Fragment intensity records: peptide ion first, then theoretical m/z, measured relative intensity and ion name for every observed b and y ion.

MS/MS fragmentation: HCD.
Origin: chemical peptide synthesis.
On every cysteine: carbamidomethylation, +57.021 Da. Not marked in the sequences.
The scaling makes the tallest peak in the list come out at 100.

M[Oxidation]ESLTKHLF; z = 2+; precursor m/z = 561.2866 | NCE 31
• 166.086 — 35.1 "y1+"
• 277.085 — 79.8 "b2+"
• 279.170 — 52.0 "y2+"
• 364.117 — 35.8 "b3+"
• 416.229 — 100.0 "y3+"
• 422.205 — 47.9 "b7++"
• 423.248 — 21.1 "y7++"
• 478.747 — 45.1 "b8++"
• 544.324 — 18.3 "y4+"
• 578.249 — 7.9 "b5+"
• 645.372 — 58.5 "y5+"
• 706.344 — 12.1 "b6+"
• 758.456 — 33.8 "y6+"
• 843.403 — 16.9 "b7+"
• 845.488 — 74.5 "y7+"
• 974.531 — 23.8 "y8+"

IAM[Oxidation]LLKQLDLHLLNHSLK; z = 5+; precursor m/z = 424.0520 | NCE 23
• 147.113 — 9.8 "y1+"
• 185.128 — 12.2 "b2+"
• 242.648 — 5.1 "y4++"
• 260.197 — 5.6 "y2+"
• 299.669 — 1.4 "y5++"
• 321.191 — 12.0 "y8+++"
• 332.164 — 19.7 "b3+"
• 347.229 — 11.1 "y3+"
• 356.211 — 6.0 "y6++"
• 358.885 — 100.0 "y9+++"
• 397.228 — 2.4 "y10+++"
• 407.746 — 2.2 "b7++"
• 412.753 — 27.8 "y7++"
• 431.585 — 4.3 "b11+++"
• 434.922 — 3.9 "y11+++"
• 445.248 — 13.1 "b4+"
• 464.288 — 2.5 "b8++"
• 477.609 — 4.7 "y12+++"
• 481.283 — 46.3 "y8++"
• 484.288 — 25.7 "y4+"
• 520.307 — 21.9 "y13+++"
• 521.802 — 9.9 "b9++"
• 537.825 — 29.8 "y9++"
• 558.002 — 27.8 "y14+++"
• 558.332 — 26.6 "b5+"
• 595.338 — 23.3 "y10++"
• 595.696 — 83.9 "y15+++"
• 598.331 — 15.6 "y5+"
• 644.708 — 24.2 "y16+++"
• 646.873 — 2.9 "b11++"
• 651.880 — 17.2 "y11++"
• 703.415 — 2.7 "b12++"
• 711.415 — 15.9 "y6+"
• 715.909 — 12.5 "y12++"
• 779.957 — 8.1 "y13++"
• 814.486 — 2.9 "b7+"
• 824.499 — 8.9 "y7+"
• 1042.597 — 2.6 "b9+"

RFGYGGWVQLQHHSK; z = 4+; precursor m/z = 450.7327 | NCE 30
• 147.113 — 59.0 "y1+"
• 234.145 — 18.4 "y2+"
• 291.145 — 3.7 "b5++"
• 304.177 — 3.3 "b2+"
• 361.198 — 99.7 "b3+"
• 371.204 — 20.7 "y3+"
• 375.206 — 5.0 "y6++"
• 439.236 — 31.3 "y7++"
• 477.242 — 15.3 "b12+++"
• 488.770 — 100.0 "y8++"
• 508.263 — 22.9 "y4+"
• 524.262 — 48.3 "b4+"
• 581.283 — 37.9 "b5+"
• 581.809 — 23.4 "y9++"
• 610.320 — 42.9 "y10++"
• 636.321 — 13.5 "y5+"
• 638.305 — 80.0 "b6+"
• 638.831 — 34.5 "y11++"
• 749.405 — 35.6 "y6+"
• 824.384 — 22.6 "b7+"
• 877.464 — 14.9 "y7+"
• 976.532 — 4.5 "y8+"

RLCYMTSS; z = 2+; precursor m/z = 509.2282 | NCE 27
• 106.050 — 26.6 "y1+"
• 193.082 — 62.7 "y2+"
• 270.192 — 3.9 "b2+"
• 294.130 — 11.0 "y3+"
• 297.147 — 1.2 "b4++"
• 362.667 — 3.8 "b5++"
• 413.191 — 19.1 "b6++"
• 430.223 — 29.0 "b3+"
• 593.286 — 62.2 "b4+"
• 724.327 — 100.0 "b5+"
• 825.375 — 90.5 "b6+"
• 912.407 — 26.3 "b7+"

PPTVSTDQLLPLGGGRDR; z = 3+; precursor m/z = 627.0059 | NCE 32
• 175.119 — 50.2 "y1+"
• 195.113 — 12.7 "b2+"
• 252.138 — 3.5 "y4++"
• 290.146 — 4.5 "y2+"
• 296.160 — 15.5 "b3+"
• 309.159 — 4.9 "y6++"
• 395.229 — 18.9 "b4+"
• 414.228 — 97.7 "y8++"
• 470.770 — 16.3 "y9++"
• 482.261 — 7.5 "b5+"
• 527.312 — 5.6 "y10++"
• 560.290 — 4.5 "y5+"
• 591.341 — 61.3 "y11++"
• 617.311 — 14.9 "y6+"
• 648.855 — 13.2 "y12++"
• 698.336 — 18.4 "b7+"
• 699.378 — 26.0 "y13++"
• 730.395 — 7.6 "y7+"
• 742.894 — 79.4 "y14++"
• 792.429 — 73.8 "y15++"
• 826.394 — 26.0 "b8+"
• 827.448 — 50.2 "y8+"
• 842.952 — 73.6 "y16++"
• 852.949 — 12.9 "b17++"
• 891.479 — 100.0 "y17++"
• 939.478 — 24.2 "b9+"
• 1052.562 — 9.5 "b10+"

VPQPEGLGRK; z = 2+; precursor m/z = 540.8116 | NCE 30
• 147.113 — 3.7 "y1+"
• 197.128 — 9.9 "b2+"
• 325.187 — 12.5 "b3+"
• 360.235 — 1.7 "y3+"
• 378.722 — 9.0 "y7++"
• 442.751 — 4.0 "y8++"
• 467.759 — 1.0 "b9++"
• 491.277 — 70.2 "y9++"
• 530.341 — 6.5 "y5+"
• 551.282 — 1.0 "b5+"
• 659.383 — 2.3 "y6+"
• 756.436 — 100.0 "y7+"
• 884.495 — 17.9 "y8+"
• 981.548 — 3.9 "y9+"

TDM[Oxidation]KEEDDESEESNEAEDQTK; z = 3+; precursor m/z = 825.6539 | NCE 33
• 147.113 — 13.1 "y1+"
• 217.082 — 51.4 "b2+"
• 248.160 — 33.7 "y2+"
• 364.117 — 10.0 "b3+"
• 376.219 — 21.0 "y3+"
• 490.679 — 18.4 "b8++"
• 491.246 — 57.8 "y4+"
• 555.201 — 18.7 "b9++"
• 620.289 — 47.5 "y5+"
• 621.255 — 20.6 "b5+"
• 663.238 — 9.5 "b11++"
• 691.326 — 100.0 "y6+"
• 750.297 — 22.5 "b6+"
• 820.368 — 42.9 "y7+"
• 865.324 — 12.9 "b7+"
• 892.818 — 10.8 "b15++"
• 934.411 — 46.0 "y8+"
• 980.351 — 30.0 "b8+"
• 1021.443 — 74.0 "y9+"
• 1109.394 — 23.7 "b9+"
• 1150.486 — 34.5 "y10+"
• 1196.426 — 11.5 "b10+"
• 1279.528 — 9.3 "y11+"
• 1325.469 — 11.0 "b11+"
• 1366.560 — 12.9 "y12+"

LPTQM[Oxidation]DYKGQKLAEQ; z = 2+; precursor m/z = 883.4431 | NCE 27
• 147.076 — 5.7 "y1+"
• 211.144 — 14.3 "b2+"
• 276.119 — 4.4 "y2+"
• 312.192 — 7.0 "b3+"
• 347.156 — 4.1 "y3+"
• 440.250 — 11.5 "b4+"
• 460.240 — 6.5 "y4+"
• 587.286 — 6.8 "b5+"
• 588.335 — 14.5 "y5+"
• 589.779 — 1.8 "b10++"
• 653.827 — 33.4 "b11++"
• 702.313 — 21.0 "b6+"
• 710.369 — 58.4 "b12++"
• 716.394 — 1.8 "y6+"
• 727.851 — 7.6 "y12++"
• 745.887 — 63.1 "b13++"
• 773.415 — 16.3 "y7+"
• 810.409 — 100.0 "b14++"
• 826.901 — 66.1 "y14++"
• 865.376 — 7.7 "b7+"
• 901.510 — 9.4 "y8+"
• 993.471 — 10.6 "b8+"
• 1050.492 — 2.8 "b9+"
• 1064.573 — 16.4 "y9+"
• 1178.551 — 12.1 "b10+"
• 1179.600 — 10.7 "y10+"
• 1306.646 — 7.8 "b11+"
• 1326.636 — 7.3 "y11+"
• 1419.730 — 3.8 "b12+"
• 1454.694 — 3.7 "y12+"
• 1490.767 — 2.8 "b13+"
• 1555.742 — 9.7 "y13+"

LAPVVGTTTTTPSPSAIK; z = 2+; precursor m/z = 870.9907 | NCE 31
• 147.113 — 13.5 "y1+"
• 185.128 — 11.8 "b2+"
• 260.197 — 10.6 "y2+"
• 282.181 — 33.7 "b3+"
• 331.234 — 3.8 "y3+"
• 381.250 — 31.7 "b4+"
• 480.318 — 22.2 "b5+"
• 515.319 — 33.6 "y5+"
• 537.340 — 8.6 "b6+"
• 602.351 — 4.8 "y6+"
• 680.870 — 5.5 "y14++"
• 699.404 — 80.5 "y7+"
• 778.930 — 70.0 "y16++"
• 800.451 — 29.2 "y8+"
• 814.449 — 3.0 "y17++"
• 901.499 — 30.7 "y9+"
• 1002.547 — 38.4 "y10+"
• 1103.594 — 39.7 "y11+"
• 1204.642 — 23.6 "y12+"
• 1226.663 — 7.6 "b13+"
• 1261.663 — 100.0 "y13+"
• 1360.732 — 46.0 "y14+"
• 1459.800 — 5.1 "y15+"
• 1556.853 — 4.1 "y16+"

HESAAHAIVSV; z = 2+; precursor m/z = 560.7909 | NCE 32
• 118.086 — 0.7 "y1+"
• 205.118 — 5.6 "y2+"
• 267.109 — 5.3 "b2+"
• 304.187 — 1.3 "y3+"
• 317.141 — 55.1 "b6++"
• 352.659 — 100.0 "b7++"
• 354.141 — 0.4 "b3+"
• 409.201 — 28.6 "b8++"
• 425.178 — 0.8 "b4+"
• 458.735 — 6.0 "b9++"
• 496.215 — 8.8 "b5+"
• 502.251 — 2.4 "b10++"
• 625.367 — 0.4 "y6+"
• 633.274 — 4.7 "b6+"
• 704.311 — 9.8 "b7+"
• 817.395 — 4.3 "b8+"
• 854.473 — 0.9 "y9+"
• 916.464 — 1.1 "b9+"
• 983.516 — 0.6 "y10+"

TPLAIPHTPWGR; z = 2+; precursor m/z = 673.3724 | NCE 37
• 175.119 — 8.8 "y1+"
• 199.108 — 10.0 "b2+"
• 232.140 — 0.8 "y2+"
• 312.192 — 23.1 "b3+"
• 377.193 — 2.7 "y6++"
• 383.229 — 41.0 "b4+"
• 418.220 — 0.8 "y3+"
• 425.720 — 4.4 "y7++"
• 496.313 — 3.8 "b5+"
• 515.273 — 15.7 "y4+"
• 616.320 — 9.1 "y5+"
• 753.379 — 6.4 "y6+"
• 850.432 — 100.0 "y7+"
• 963.516 — 10.8 "y8+"
• 1034.553 — 13.3 "y9+"
• 1147.637 — 6.4 "y10+"

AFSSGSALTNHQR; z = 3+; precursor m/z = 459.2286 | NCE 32
• 175.119 — 13.5 "y1+"
• 219.113 — 33.8 "b2+"
• 220.622 — 0.9 "y3++"
• 277.643 — 1.0 "y4++"
• 303.178 — 23.6 "y2+"
• 306.145 — 3.8 "b3+"
• 328.167 — 9.1 "y5++"
• 384.709 — 16.2 "y6++"
• 420.228 — 12.7 "y7++"
• 440.236 — 20.7 "y3+"
• 463.744 — 17.1 "y8++"
• 492.254 — 34.4 "y9++"
• 535.771 — 30.6 "y10++"
• 537.254 — 6.4 "b11++"
• 554.279 — 36.4 "y4+"
• 579.286 — 52.2 "y11++"
• 652.821 — 1.0 "y12++"
• 655.327 — 100.0 "y5+"
• 768.411 — 55.4 "y6+"
• 839.448 — 33.9 "y7+"
• 926.480 — 11.6 "y8+"
• 983.502 — 22.3 "y9+"
• 1070.534 — 3.4 "y10+"